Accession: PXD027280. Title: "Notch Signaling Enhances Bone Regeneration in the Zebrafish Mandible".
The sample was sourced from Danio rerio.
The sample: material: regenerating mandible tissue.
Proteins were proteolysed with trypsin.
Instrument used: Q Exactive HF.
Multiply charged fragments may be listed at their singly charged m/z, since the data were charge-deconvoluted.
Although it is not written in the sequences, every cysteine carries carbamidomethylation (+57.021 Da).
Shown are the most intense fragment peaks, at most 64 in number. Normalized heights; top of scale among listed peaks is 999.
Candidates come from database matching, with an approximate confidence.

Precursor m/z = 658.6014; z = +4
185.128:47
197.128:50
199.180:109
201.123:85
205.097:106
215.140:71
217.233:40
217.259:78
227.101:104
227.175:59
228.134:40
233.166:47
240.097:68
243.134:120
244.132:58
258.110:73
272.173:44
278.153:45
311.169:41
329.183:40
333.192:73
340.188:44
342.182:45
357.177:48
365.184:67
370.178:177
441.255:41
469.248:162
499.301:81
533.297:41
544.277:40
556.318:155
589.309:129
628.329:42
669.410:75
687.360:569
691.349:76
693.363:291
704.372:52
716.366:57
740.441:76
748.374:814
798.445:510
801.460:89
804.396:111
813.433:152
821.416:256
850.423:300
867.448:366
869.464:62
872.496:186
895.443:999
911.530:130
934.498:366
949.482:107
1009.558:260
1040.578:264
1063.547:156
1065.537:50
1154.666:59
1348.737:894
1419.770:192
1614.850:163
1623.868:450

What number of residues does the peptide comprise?
23 residues in total.

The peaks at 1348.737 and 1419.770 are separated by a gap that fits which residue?
Gap 71.033: alanine (A), residue mass 71.037.

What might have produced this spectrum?
1. RYLNSGGFIGFAPEIHAIVQQWK: 99%

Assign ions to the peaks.
y2 333.19
internal PEI 340.19
y4 589.31
b6 691.35
b7 748.37
y6 801.46
a8 867.45
y7 872.50
b8 895.44
y8 1009.56
b10 1065.54
y11 1348.74
y12 1419.77
y14 1623.87

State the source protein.
procollagen-lysine 5-dioxygenase (plod3, A3KNH4), residues 151 to 173.

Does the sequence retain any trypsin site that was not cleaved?
n = 1; after R1.